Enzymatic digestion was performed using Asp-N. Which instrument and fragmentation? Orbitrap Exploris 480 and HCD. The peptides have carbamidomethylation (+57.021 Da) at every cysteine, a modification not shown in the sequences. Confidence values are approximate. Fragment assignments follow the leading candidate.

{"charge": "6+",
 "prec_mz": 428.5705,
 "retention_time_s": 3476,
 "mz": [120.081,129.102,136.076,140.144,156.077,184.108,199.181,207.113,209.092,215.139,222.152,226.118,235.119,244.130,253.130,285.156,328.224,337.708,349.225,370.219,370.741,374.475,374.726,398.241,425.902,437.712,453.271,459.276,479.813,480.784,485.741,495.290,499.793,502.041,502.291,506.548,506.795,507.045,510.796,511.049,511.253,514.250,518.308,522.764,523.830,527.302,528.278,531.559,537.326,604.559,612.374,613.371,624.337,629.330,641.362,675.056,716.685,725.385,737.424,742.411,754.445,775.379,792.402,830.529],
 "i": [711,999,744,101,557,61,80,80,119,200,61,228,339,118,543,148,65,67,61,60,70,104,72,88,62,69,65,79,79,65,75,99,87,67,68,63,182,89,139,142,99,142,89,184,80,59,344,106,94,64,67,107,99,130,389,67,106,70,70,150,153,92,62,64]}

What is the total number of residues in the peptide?
22 residues long.

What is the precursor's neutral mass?
2565.379 Da, the result of (m/z minus 1.00728) times 6.

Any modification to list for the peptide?
No reportable modification.

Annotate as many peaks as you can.
136.08 Y immonium
120.08 F immonium
156.08 y1
253.13 y2
235.12 y2-H2O
226.12 b2-H2O
522.76 y9^2+
514.25 y9-NH3^2+
244.13 b2
537.33 b9^2+
459.28 b12^3+
485.74 y8-NH3^2+
370.74 b6^2+
437.71 y7^2+
675.06 b18^3+
480.78 b8^2+
527.30 b14^3+

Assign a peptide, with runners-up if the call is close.
DKKVLRGYLKSSFGLRSSQYPH
Estimated confidence: very strong